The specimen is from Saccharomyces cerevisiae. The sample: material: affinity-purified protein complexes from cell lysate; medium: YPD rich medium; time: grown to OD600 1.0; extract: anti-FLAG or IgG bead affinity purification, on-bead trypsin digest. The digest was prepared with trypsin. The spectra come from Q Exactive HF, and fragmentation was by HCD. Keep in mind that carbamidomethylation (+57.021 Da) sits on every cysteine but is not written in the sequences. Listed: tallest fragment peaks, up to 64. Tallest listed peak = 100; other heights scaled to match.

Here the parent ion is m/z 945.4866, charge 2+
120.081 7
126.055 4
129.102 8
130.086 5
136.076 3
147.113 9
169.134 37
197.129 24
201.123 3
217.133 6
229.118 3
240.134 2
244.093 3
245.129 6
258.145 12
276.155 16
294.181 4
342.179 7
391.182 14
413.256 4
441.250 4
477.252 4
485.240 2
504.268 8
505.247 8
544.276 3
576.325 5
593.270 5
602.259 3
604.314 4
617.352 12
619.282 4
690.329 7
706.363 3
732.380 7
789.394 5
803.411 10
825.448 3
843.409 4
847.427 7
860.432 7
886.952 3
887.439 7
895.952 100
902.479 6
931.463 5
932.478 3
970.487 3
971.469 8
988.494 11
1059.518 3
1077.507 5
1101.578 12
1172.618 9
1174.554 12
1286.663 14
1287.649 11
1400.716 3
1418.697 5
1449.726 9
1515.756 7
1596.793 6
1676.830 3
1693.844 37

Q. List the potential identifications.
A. VPPFYNAIQQDLLDEK
Probability: 0.99

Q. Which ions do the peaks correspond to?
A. y15++ = 895.952, a2 = 169.134, y14 = 1693.844, b2 = 197.129, y2 = 276.155, y3 = 391.182, y11 = 1286.663, y5 = 617.352, y9 = 1101.578, y2-H2O = 258.145, y8 = 988.494, y12 = 1449.726, y1 = 147.113, y10 = 1172.618, internal PPFY = 505.247, y8-NH3 = 971.469, y1-H2O = 129.102, y4 = 504.268, internal PPFYNA = 690.329, y15-NH3++ = 887.439, y7 = 860.432, imm(F) = 120.081, y14++ = 847.427, y6 = 732.380, internal PPF = 342.179, internal PF = 245.129, internal PF-CO = 217.133, y13 = 1596.793, b8 = 902.479, internal PFYNA = 593.270, y1-NH3 = 130.086, b7 = 789.394, b5 = 604.314, y7-NH3 = 843.409, b3 = 294.181, b4 = 441.250, a4 = 413.256, imm(Y) = 136.076, y14-NH3 = 1676.830, y8-H2O = 970.487, internal DL-CO = 201.123, internal DL = 229.118, y15-H2O++ = 886.952, internal QD = 244.093

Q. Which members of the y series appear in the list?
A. y1, y2, y3, y4, y5, y6, y7, y8, y9, y10, y11, y12, y13, y14 and y15.